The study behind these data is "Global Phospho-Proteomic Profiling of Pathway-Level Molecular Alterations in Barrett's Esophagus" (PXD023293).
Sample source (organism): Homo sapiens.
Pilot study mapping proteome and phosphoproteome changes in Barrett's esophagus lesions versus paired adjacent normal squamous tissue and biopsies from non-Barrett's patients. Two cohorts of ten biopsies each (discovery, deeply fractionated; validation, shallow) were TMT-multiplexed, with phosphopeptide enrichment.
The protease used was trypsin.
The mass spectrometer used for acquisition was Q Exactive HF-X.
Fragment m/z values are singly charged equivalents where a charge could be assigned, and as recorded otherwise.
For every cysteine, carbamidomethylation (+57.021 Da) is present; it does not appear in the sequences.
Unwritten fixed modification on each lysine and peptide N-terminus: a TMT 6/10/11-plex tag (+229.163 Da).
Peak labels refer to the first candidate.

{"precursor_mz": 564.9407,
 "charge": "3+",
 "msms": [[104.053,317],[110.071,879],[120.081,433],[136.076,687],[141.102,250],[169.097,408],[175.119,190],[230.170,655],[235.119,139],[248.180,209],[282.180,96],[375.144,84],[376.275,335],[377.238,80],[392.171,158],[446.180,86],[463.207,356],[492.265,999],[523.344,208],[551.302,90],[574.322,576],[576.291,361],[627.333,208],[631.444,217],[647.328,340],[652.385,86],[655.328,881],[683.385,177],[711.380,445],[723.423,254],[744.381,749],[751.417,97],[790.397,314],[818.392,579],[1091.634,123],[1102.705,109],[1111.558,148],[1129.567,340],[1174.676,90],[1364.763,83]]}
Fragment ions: 175.119 (y1) | 392.171 (y3) | 463.207 (y4) | 576.291 (y5) | 647.328 (y6) | 744.381 (y7) | 377.238 (b1) | 492.265 (b2) | 655.328 (b3) | 818.392 (b4) | 375.144 (y3-NH3) | 446.180 (y4-NH3) | 627.333 (a3) | 790.397 (a4) | 141.102 (int PA-CO) | 169.097 (int PA) | 282.180 (int PAI) | 104.053 (imm. M) | 120.081 (imm. F) | 136.076 (imm. Y) | 230.170 (intact tag)
Interpretation: FDYYMPAIAGCR [0.99]
Modified residues: only the fixed ones
Formula: C74[13C]4H114N17[15N]O20S2
Precursor error: -0.0 ppm
Share of listed intensity explained: 64%
Bond coverage: 10 of 11
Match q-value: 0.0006
Neutral mass: 1691.800 Da